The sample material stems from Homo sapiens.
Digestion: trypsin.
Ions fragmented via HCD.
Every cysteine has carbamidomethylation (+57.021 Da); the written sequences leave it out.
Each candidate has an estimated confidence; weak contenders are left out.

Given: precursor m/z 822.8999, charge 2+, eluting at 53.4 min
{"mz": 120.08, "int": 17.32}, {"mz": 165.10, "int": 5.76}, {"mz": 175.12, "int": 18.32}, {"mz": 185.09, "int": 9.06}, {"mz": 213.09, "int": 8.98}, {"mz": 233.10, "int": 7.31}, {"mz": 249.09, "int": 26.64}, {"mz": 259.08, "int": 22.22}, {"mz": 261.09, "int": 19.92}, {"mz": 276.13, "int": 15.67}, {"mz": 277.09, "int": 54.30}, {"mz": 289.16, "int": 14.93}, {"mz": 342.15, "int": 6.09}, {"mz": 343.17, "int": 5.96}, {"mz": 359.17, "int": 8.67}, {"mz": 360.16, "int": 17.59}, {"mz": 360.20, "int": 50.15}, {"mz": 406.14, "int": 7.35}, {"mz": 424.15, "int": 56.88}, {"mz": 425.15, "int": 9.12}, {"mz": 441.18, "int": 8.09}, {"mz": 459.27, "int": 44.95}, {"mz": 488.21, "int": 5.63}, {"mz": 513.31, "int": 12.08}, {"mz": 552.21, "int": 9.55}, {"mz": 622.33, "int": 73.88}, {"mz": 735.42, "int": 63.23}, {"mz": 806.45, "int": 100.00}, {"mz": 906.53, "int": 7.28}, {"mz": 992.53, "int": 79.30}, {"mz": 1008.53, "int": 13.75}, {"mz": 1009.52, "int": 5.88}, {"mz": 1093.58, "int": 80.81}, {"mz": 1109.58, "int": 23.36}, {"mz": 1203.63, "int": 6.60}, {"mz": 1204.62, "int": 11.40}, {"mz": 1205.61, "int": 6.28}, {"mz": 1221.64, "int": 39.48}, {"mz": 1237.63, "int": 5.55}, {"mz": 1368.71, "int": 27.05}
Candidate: M[Oxidation]EFQTWALYVANR, probability 0.99
Chemical formula: C75H109N19O21S
Monoisotopic mass: 1643.7766 Da
Bonds covered: 11 of 12
Taxon: Homo sapiens
Neutral mass: 1643.785 Da
Stretches of unproven order: M1-E2
Peak labels:
| m/z | ion |
|---|---|
| 120.08 | immonium F |
| 175.12 | y1+ |
| 213.09 | b2-CH4SO+ |
| 249.09 | a2+ |
| 259.08 | b2-H2O+ |
| 276.13 | internal FQ |
| 277.09 | b2+ |
| 289.16 | y2+ |
| 343.17 | y3-NH3+ |
| 359.17 | internal TWA |
| 360.16 | b3-CH4SO+ |
| 360.20 | y3+ |
| 406.14 | b3-H2O+ |
| 424.15 | b3+ |
| 459.27 | y4+ |
| 488.21 | b4-CH4SO+ |
| 552.21 | b4+ |
| 622.33 | y5+ |
| 735.42 | y6+ |
| 806.45 | y7+ |
| 992.53 | y8+ |
| 1093.58 | y9+ |
| 1203.63 | y10-H2O+ |
| 1204.62 | y10-NH3+ |
| 1221.64 | y10+ |
| 1368.71 | y11+ |